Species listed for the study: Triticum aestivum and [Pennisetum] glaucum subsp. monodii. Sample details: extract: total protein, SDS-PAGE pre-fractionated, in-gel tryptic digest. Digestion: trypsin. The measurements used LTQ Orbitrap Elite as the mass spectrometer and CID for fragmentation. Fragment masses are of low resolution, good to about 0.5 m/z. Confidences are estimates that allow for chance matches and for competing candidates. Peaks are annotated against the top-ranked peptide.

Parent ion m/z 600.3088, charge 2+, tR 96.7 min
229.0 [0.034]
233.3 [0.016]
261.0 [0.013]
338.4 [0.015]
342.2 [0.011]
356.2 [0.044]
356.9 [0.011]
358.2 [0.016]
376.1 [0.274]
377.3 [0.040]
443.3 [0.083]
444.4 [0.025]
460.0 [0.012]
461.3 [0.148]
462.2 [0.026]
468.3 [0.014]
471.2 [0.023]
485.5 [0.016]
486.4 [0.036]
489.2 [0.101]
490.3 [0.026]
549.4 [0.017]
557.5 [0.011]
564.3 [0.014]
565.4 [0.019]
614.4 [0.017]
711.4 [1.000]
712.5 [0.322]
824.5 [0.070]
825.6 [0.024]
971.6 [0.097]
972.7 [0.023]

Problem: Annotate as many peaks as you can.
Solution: y5 711.4; y5 iso1 712.5; b3 376.1; a4 461.3; b4 489.2; y7 971.6; y6 824.5; y5 2+ 356.2; b3 iso1 377.3; y7 2+ 486.4; b2 229.0; b4 iso1 490.3; y6 iso1 825.6; y7 iso1 972.7; b4-H2O 471.2; b3-H2O 358.2

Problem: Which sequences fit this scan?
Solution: LDFLPFYER
Reliability: confident, 99%

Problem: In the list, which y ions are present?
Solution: y5, y6 and y7.

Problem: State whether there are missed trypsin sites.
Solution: No site was missed.

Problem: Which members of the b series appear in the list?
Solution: b2, b3 and b4.

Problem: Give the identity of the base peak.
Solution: The ion observed at m/z 711.4 is y5. It represents the last 5 residues (PFYER), charge 1+.